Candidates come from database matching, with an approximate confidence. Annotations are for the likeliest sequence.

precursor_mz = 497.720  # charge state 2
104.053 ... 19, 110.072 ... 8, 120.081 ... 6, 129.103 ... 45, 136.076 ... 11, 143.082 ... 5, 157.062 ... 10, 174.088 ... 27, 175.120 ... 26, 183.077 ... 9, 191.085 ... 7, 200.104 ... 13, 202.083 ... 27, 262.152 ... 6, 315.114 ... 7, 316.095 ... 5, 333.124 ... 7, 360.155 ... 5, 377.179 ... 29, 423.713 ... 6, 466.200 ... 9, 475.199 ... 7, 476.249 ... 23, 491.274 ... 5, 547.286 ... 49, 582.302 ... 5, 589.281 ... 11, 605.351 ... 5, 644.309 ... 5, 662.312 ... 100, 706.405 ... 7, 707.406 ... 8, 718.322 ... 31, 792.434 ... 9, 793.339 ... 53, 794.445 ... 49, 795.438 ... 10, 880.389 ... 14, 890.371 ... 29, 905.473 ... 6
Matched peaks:
m/z 175.120: y1 +R
m/z 377.179: y3 +SD
m/z 476.249: y4 +V
m/z 547.286: y5 +A
m/z 662.312: y6 +D
m/z 880.389: y8 +SM
m/z 202.083: b2 +NS
m/z 333.124: b3 +M
m/z 360.155: y3-NH3
m/z 644.309: y6-H2O
m/z 315.114: b3-H2O
m/z 316.095: b3-NH3
m/z 174.088: a2
m/z 104.053: M immonium
Candidate: NSMDAVSDR - 99%
PTMs: none | Molecular formula: C37H63N13O17S | Calculated mass: 993.4186 Da | Bonds covered: 7 of 8 | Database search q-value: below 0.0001 | Organism: Nitratidesulfovibrio vulgaris | Neutral mass: 993.425 Da | Residues whose order the peaks leave open: S7-D8

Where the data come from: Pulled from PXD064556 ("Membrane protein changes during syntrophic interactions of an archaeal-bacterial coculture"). The study's record names Nitratidesulfovibrio vulgaris str. Hildenborough and Methanococcus maripaludis S2. Experimental condition: material: whole cells; medium: CCMA medium, anaerobic, 37 °C; time: stationary phase. Protease used: trypsin. Instrument used: Orbitrap Exploris 480. Fragmentation used: HCD.